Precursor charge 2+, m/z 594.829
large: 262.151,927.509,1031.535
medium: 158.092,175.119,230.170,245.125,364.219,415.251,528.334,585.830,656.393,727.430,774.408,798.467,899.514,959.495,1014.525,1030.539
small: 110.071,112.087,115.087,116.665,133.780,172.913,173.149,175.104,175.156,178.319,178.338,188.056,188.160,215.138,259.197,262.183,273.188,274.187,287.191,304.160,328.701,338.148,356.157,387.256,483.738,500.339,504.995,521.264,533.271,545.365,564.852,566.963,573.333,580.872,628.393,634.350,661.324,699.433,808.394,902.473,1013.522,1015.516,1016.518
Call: [+229.1629]-GQLQAAESR
Probability correct: 0.99
Modified residues: a TMT 6/10/11-plex tag on the N-terminus; Formula: C46[13C]4H86N15[15N]O17; Cleavages seen: 8 of 8; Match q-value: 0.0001; Species: Homo sapiens
Peaks accounted for: 175.119 is y1 | 262.151 is y2 | 533.271 is y5 | 661.324 is y6 | 774.408 is y7 | 902.473 is y8 | 287.191 is b1 | 415.251 is b2 | 528.334 is b3 | 656.393 is b4 | 727.430 is b5 | 798.467 is b6 | 927.509 is b7 | 158.092 is y1-NH3 | 245.125 is y2-NH3 | 259.197 is a1 | 387.256 is a2 | 500.339 is a3 | 628.393 is a4 | 699.433 is a5 | 899.514 is a7 | 585.830 is parent-H2O^2 | 112.087 is Imm-R-NH3 | 230.170 is cleaved tag

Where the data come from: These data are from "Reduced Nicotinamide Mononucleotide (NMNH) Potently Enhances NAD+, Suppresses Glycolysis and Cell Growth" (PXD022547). Organism: Homo sapiens. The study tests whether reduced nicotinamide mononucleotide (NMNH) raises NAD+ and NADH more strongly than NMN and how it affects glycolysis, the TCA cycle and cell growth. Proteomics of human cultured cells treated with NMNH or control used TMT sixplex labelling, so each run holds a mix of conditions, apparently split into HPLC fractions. The sample: material: cultured cells. The proteins were cleaved with trypsin. Mass spectrometer: Orbitrap Fusion Lumos. Fragmentation method: HCD.